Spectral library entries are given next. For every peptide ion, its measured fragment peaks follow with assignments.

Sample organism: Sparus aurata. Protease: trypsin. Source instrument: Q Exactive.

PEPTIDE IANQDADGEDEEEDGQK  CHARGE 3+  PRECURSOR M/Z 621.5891
129.1019 445 y1-H2O
130.0493 183
130.0856 199 y1-NH3
145.0601 177
147.1122 357 y1
157.0965 500
157.1328 174 a2
159.0756 201
185.0913 701
185.1275 280 b2
187.0706 384
196.4555 182
217.0809 530
226.1174 179
227.0650 202
241.0808 180
243.1078 205
244.0919 226 int(ADG)
244.1647 231
245.0757 613
256.1280 215
272.1229 195
302.0967 202 int(DAD)
316.1964 179
332.1913 640 y3
341.2173 288
358.1342 251 int(NQD)
402.6981 776
447.2177 485 y4
486.7439 194
542.2546 261 b5
576.2603 527 y5
705.3019 999 y6
740.3928 243
804.3871 706
816.3367 302 y7-H2O
834.3412 387 y7
949.3699 626 y8
972.4768 494
1059.5138 207
P(correct): 99%

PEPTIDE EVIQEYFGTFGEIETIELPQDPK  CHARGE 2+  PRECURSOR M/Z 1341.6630
201.1224 114 a2
204.0856 72
226.1538 51 y2-H2O
229.1169 144 b2
242.1484 172 int(IQ)
244.1643 401 y2
258.1071 196 int(QE)
324.1902 62 b3-H2O
341.1435 386 int(PQD)
342.2009 64 b3
359.1900 66 y3
371.1899 122 int(IQE)
390.1957 74
404.1435 47
421.1695 117 int(QEY)
452.2484 46 b4-H2O
454.2271 85 int(LPQD)
461.2342 61
470.2586 61 b4
548.2657 172
581.2905 96 b5-H2O
584.3007 999 y5
599.3015 148 b5
661.3486 72
697.3843 220 y6
762.3637 81 b6
776.3724 85
826.4264 156 y7
913.4193 47
1040.5598 64 y9
1076.5189 89
1077.5162 94
1169.5979 121 y10
1282.6904 84 y11
1305.5914 74
1468.7446 178 y13
1615.8143 106 y14
1773.8842 165 y16
1920.9492 116 y17
2084.0002 49 y18
P(correct): 99%

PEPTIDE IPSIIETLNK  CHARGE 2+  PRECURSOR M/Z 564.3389
84.0446 126 imm E-H2O
84.0809 306 imm K-NH3
86.0966 999 imm L/I
87.0555 52 imm N
88.0394 101
101.0708 76
102.0549 103 imm E
104.0527 168
110.0710 141
120.0804 354
129.1017 383 y1-H2O
130.0857 127 y1-NH3
133.0601 63
136.0750 141
141.1014 61
147.1120 232 y1
155.0806 69
157.0964 58 int(PS-CO)
159.0908 80
173.1277 53 int(SI-CO)
175.1182 80
182.1278 52
183.1118 114 int(SI-H2O)
183.1483 85 a2
185.0911 108 int(PS)
197.1273 57 int(TL-H2O)
200.1383 162 int(LN-CO)
201.1224 78 int(SI)
211.1428 57 b2
215.1378 62 int(TL)
228.1329 59 int(LN)
261.1544 61 y2
280.1638 55 b3-H2O
298.1748 55 b3
440.2778 95
507.7929 203 y9++
604.3259 57 y5
717.4099 100 y6
830.4921 56 y7
917.5245 98 y8
P(correct): 99%

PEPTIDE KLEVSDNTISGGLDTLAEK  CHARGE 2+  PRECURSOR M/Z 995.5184
147.1124 668 y1
175.1074 284
183.1487 626
185.0915 357
203.1020 368
242.1851 275 b2
244.1647 334
258.1437 310 y2-H2O
276.1540 431 y2
296.1053 612
297.1545 298
324.1002 413
326.1700 314
347.1912 638 y3
348.1545 280
371.2269 264 b3
437.1858 281
460.2760 246 y4
470.2960 461 b4
561.3230 510 y5
672.3541 338 b6
676.3488 246 y6
874.7255 257
903.4756 332 y9
911.3960 335
986.5144 275 parent-H2O++
990.5064 999 y10
1000.5270 361 b9
1036.4695 245
1103.5862 264 y11
1204.6394 264 y12
1311.5820 358
1318.6741 289 y13
1385.6084 571
1439.6111 395
1520.7413 547 y15
1575.7987 343
1576.8101 471
1619.8053 242 y16
1620.7976 278 y16 isotope
P(correct): 99%

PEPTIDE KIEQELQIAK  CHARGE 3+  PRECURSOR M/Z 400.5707
84.0444 324 imm E-H2O
84.0808 331 imm K-NH3
86.0965 999 imm L/I
101.0707 126 imm Q
102.0547 183 imm E
104.0526 107
110.0709 68
120.0802 145
129.1015 409 y1-H2O
130.0855 173 y1-NH3
136.0748 317
147.1118 355 y1
157.1325 50
171.1117 75
175.1178 161
185.1636 52
197.1272 112
200.1378 51 y2-H2O
201.1220 50 y2-NH3
212.1014 67
215.1376 56
218.1484 156 y2
242.1481 52
242.1846 51 b2
260.1951 230
331.2316 97 y3
350.6948 172
359.2374 73
441.1949 162
441.2789 52 y4-H2O
442.2620 126 y4-NH3
458.3053 105
459.2893 73 y4
461.2426 64
571.3884 66
603.3303 95
625.3090 52
628.3257 86 b5
642.4249 61
700.3826 72
P(correct): 99%